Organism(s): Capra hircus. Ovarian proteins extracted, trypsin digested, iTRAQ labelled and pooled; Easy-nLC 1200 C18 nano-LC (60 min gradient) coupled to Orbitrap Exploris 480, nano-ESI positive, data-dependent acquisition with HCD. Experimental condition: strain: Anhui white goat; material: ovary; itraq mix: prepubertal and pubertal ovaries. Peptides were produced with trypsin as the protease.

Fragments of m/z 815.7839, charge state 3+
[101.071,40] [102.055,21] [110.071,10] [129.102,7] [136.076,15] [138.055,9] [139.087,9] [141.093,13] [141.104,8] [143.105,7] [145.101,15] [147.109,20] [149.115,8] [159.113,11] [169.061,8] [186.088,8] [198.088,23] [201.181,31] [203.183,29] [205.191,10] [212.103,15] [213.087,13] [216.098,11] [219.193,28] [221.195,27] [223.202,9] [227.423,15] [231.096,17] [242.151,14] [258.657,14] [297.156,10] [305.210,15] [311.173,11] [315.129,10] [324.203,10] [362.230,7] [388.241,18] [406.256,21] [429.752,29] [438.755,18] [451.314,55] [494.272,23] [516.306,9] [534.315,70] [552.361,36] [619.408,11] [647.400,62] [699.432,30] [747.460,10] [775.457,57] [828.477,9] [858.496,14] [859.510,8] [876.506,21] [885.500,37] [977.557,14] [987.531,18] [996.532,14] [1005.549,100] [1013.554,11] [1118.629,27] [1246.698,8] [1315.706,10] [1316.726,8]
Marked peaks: 451.314 is y1 +K[iTRAQ8plex]; 552.361 is y2 +T; 699.432 is y3 +F; 828.477 is y4 +E; 885.500 is y5 +G; 1013.554 is y6 +Q; 406.256 is b1 +[iTRAQ8plex]-T; 534.315 is b2 +Q; 647.400 is b3 +I; 775.457 is b4 +Q; 876.506 is b5 +T; 1005.549 is b6 +E; 1118.629 is b7 +I; 1246.698 is b8 +Q; 996.532 is y6-NH3; 516.306 is b2-H2O; 858.496 is b5-H2O; 987.531 is b6-H2O; 1315.706 is b9-H2O; 619.408 is a3; 747.460 is a4; 977.557 is a6; 186.088 is QG internal; 198.088 is QS-H2O internal; 213.087 is TE-H2O internal; 216.098 is QS internal; 231.096 is TE internal; 242.151 is QI internal; 315.129 is QGE internal; 101.071 is immonium Q; 102.055 is immonium E; 305.210 is tag ion
Suggested sequence: [iTRAQ8plex]-TQIQTEIQSVQGEFTK[iTRAQ8plex], 99%
Modified residues: an iTRAQ 8-plex tag on the N-terminus and an iTRAQ 8-plex tag on K16
Molecular formula: C93[13C]14H177N27[15N]2O35
Calculated monoisotopic mass: 2444.3372 Da
Mass error: -3.0 ppm
Explained intensity: 64%
Observed mass: 2444.330 Da
Order taken from the database: S9-V10